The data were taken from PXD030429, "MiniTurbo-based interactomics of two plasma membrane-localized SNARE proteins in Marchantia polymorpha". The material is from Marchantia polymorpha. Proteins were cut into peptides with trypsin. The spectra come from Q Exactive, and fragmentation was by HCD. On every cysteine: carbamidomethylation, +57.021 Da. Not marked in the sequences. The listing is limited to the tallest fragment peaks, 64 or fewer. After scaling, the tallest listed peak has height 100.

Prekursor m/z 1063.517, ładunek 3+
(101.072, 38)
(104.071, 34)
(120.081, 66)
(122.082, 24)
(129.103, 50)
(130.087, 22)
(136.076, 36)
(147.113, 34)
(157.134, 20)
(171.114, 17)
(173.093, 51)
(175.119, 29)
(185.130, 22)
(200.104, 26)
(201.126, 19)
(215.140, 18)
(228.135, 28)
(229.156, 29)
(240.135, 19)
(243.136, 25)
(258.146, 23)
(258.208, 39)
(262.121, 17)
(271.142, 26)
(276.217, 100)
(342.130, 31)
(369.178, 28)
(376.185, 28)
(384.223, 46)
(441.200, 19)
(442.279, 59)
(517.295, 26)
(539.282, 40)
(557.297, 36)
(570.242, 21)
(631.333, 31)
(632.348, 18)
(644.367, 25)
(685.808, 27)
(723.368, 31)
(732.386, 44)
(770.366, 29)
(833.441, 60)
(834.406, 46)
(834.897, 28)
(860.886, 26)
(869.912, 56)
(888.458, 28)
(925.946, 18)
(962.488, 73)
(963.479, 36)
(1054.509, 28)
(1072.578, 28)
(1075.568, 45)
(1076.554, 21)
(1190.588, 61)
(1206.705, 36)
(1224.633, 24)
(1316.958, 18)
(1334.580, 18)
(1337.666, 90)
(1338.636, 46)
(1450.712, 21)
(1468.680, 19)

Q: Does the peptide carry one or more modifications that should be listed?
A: No modifications to list.

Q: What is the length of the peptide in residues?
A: The peptide is 28 residues long.

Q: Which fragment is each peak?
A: 1337.666 = y11, 962.488 = y8, 120.081 = imm(F), 1190.588 = y10, 833.441 = y7, 869.912 = b16^2, 129.103 = y1-18, 834.406 = b15^2, 384.223 = int(AQAL), 1075.568 = y9, 732.386 = y6, 539.282 = b5-18, 101.072 = imm(Q), 557.297 = b5, 147.113 = y1, 342.130 = int(EPD), 631.333 = y5, 770.366 = b14^2, 376.185 = b7-18^2, 517.295 = y4, 271.142 = int(AQA), 258.146 = b2, 130.087 = y1-17, 570.242 = int(PDEVE), 240.135 = b2-18, 1468.680 = b13, 441.200 = b8-17^2

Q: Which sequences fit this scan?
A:
#1 EKGLEPDEVEENVAQALFDLETTNQELK | 99%

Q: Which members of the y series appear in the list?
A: y1, y4, y5, y6, y7, y8, y9, y10 and y11.

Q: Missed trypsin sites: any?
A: 1, after K2.